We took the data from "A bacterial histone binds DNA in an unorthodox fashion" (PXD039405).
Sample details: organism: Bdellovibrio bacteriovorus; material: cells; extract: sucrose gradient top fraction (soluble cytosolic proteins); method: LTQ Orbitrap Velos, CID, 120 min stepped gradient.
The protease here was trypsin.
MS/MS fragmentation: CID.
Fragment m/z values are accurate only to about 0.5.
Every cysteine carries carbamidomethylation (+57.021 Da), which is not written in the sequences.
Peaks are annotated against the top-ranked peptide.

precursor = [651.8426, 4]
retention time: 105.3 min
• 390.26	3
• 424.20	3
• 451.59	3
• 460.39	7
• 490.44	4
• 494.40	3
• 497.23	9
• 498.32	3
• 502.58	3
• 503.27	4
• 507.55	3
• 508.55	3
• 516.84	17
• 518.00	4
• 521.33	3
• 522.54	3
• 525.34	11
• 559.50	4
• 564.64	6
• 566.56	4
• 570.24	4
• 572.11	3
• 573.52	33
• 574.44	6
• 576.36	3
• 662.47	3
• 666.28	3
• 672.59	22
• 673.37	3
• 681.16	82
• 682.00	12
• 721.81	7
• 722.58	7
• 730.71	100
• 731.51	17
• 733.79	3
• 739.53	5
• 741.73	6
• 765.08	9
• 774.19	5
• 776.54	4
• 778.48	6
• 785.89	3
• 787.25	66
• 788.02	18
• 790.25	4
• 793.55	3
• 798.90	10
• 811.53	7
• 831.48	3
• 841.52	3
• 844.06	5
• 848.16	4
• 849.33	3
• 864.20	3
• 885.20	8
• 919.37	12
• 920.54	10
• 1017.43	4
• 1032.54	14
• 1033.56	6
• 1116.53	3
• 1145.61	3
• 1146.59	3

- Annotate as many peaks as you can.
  [(497.23, "y(4)"), (739.53, "y(6) +NK"), (681.16, "y(11)^2+"), (730.71, "y(12)^2+ +V"), (787.25, "y(13)^2+ +L"), (525.34, "y(13)^3+"), (919.37, "b(9)"), (1032.54, "b(10) +I"), (516.84, "b(10)^2+"), (573.52, "b(11)^2+ +L"), (672.59, "b(13)^2+ +VV"), (498.32, "y(4) M+1"), (1033.56, "b(10) M+1")]

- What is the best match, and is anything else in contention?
  KAEEM(+15.99)GADAILVVVPYYNKPPQR
Confidence: 99%

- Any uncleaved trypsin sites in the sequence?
  1 missed: after K1.

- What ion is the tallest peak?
  The m/z 730.71 peak is y(12)^2+, meaning the last 12 residues (VVVPYYNKPPQR), charge 2+.